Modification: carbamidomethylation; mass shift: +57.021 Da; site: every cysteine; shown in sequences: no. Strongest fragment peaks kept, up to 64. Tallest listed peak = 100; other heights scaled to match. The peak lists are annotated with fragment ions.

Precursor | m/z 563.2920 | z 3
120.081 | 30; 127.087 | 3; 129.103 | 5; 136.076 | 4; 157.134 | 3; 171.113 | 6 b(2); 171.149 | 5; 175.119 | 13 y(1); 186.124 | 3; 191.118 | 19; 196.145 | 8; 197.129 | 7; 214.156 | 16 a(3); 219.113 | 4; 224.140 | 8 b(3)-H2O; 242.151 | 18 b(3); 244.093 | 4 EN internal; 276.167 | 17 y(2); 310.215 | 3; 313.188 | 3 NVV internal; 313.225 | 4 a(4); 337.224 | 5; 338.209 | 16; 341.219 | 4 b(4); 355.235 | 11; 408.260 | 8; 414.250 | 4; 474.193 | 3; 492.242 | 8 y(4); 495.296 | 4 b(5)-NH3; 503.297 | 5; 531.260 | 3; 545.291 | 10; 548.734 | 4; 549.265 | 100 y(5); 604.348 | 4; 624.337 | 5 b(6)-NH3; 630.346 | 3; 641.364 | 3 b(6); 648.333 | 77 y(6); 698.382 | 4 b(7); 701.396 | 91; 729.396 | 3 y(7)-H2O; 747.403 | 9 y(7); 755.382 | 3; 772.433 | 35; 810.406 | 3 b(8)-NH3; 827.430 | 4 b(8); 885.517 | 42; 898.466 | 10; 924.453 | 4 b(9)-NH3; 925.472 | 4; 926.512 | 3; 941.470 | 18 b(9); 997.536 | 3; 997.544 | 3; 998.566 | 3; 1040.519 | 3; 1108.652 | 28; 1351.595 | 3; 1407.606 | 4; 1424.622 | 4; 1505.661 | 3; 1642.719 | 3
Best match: IGAVK(+43.01)EGENVVGSETR
Est. probability: 0.90
Next best: none close
Mods: carbamylation on K5
Error: +0.3 ppm
Explained intensity: 45%
Bonds covered: 12 of 15
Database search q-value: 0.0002
Organism: Enterobacter cloacae
Measured neutral mass: 1686.854 Da
Order not fixed by the main ion series: I1-G2, K5-E6, S13-E14

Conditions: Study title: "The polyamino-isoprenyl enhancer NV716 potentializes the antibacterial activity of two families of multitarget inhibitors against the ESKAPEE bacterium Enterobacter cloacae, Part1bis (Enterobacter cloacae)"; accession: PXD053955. Species of origin: Enterobacter cloacae. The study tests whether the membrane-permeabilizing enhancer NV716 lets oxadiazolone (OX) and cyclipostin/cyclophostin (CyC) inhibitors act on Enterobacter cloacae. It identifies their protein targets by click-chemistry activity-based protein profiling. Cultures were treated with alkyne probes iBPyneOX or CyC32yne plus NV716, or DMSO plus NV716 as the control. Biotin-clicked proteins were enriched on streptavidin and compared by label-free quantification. Conditions of this sample: strain: ATCC 23355; material: cell lysate; extract: streptavidin enrichment of click-labelled proteins. Digestion protease: trypsin. Measured on Q Exactive Plus. Charge deconvolution was applied to those fragments whose charge was readable.